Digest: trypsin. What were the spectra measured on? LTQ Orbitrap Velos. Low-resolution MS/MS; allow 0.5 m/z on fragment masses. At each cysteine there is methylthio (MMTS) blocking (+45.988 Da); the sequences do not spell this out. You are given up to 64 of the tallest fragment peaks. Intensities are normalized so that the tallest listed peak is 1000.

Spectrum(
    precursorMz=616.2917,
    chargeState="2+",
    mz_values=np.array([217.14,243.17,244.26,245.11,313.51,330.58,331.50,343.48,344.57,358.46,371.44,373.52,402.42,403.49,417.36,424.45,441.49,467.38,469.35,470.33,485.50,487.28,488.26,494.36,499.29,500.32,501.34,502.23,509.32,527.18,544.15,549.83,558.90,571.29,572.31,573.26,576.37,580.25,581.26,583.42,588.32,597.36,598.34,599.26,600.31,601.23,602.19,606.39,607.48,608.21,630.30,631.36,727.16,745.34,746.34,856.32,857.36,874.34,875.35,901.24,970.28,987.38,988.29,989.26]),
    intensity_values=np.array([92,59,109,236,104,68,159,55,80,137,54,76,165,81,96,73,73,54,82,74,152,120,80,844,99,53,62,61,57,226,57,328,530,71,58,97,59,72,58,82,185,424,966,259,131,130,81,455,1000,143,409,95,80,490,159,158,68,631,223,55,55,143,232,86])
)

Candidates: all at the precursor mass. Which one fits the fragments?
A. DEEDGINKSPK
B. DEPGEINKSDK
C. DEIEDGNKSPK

The answer is C.

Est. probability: 99%
Identified fragments:
y2	244.26
y5	573.26
y6	630.30
y7	745.34
y8	874.34
y9	987.38
y9++	494.36
y10++	558.90
b2	245.11
b4	487.28
b8	901.24
b9	988.29
y8-H2O	856.32
b4-H2O	469.35
b9-H2O	970.28
a2	217.14
precursor-H2O++	607.48
y6 isotope	631.36
y7 isotope	746.34
y8 isotope	875.35
b9 isotope	989.26